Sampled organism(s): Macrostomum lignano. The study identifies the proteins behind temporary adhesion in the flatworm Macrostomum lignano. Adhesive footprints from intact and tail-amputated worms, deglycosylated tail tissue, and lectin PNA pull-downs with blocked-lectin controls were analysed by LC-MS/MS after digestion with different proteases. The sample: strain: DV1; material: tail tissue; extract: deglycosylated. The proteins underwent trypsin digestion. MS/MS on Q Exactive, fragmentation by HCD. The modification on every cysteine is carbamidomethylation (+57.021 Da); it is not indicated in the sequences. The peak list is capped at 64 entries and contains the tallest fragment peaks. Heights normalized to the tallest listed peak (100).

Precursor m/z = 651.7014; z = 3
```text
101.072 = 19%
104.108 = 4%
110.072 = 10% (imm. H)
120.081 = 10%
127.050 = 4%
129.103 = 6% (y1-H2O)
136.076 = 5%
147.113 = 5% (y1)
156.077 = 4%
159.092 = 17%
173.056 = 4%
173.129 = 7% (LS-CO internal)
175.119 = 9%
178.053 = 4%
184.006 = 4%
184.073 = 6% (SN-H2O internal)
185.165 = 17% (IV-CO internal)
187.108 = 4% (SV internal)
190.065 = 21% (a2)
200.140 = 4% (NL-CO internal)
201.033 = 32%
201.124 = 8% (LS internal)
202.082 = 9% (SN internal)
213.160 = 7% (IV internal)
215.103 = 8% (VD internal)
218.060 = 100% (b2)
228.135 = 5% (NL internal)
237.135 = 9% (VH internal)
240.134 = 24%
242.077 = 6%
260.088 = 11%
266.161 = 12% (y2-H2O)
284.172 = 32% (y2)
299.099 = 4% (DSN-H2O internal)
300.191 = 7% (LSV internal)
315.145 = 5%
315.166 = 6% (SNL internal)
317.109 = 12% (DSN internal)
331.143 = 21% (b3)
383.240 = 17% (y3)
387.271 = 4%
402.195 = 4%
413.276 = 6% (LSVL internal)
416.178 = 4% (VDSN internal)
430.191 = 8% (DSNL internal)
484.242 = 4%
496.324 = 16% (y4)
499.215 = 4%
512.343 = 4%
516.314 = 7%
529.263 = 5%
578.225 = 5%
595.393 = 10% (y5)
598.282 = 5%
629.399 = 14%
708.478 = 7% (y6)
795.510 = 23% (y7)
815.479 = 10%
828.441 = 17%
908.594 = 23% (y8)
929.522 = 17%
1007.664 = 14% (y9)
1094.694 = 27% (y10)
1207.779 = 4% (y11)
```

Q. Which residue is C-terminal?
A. Lysine [K].

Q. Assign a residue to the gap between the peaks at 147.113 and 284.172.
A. The spacing of 137.059 matches histidine (H), whose residue mass is 137.059.

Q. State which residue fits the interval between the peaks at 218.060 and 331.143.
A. The interval measures 113.083 and matches leucine or isoleucine (L/I), residue mass 113.084.

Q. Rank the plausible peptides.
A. GCIVDSNLSVLSLVIVHK (99%)

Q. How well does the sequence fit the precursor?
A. Against the calculated m/z of 651.6994, the error is +3.0 ppm.